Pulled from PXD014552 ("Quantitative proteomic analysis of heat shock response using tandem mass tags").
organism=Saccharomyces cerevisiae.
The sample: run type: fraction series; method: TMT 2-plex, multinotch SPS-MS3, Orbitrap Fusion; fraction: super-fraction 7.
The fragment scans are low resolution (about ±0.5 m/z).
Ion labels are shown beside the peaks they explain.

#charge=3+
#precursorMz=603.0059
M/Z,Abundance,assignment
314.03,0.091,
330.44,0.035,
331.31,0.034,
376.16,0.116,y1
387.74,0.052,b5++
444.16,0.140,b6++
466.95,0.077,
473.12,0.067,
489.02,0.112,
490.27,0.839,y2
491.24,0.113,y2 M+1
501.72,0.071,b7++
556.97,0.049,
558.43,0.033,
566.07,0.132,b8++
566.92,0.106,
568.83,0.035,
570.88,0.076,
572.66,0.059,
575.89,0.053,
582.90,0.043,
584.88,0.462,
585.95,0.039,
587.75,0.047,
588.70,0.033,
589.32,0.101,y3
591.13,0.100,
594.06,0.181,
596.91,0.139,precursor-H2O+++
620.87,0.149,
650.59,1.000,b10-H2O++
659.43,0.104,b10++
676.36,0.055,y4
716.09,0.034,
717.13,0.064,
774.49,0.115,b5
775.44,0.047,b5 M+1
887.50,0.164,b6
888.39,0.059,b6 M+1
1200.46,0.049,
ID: (tmt)-VM(ox)QGLIDESVNK(tmt)
Confidence in the match: 99%
Chemical formula: C72[13C]8H137N17[15N]2O25S
Monoisotopic mass: 1805.9963 Da
Neutral mass: 1805.996 Da
Order taken from the database: V1-L5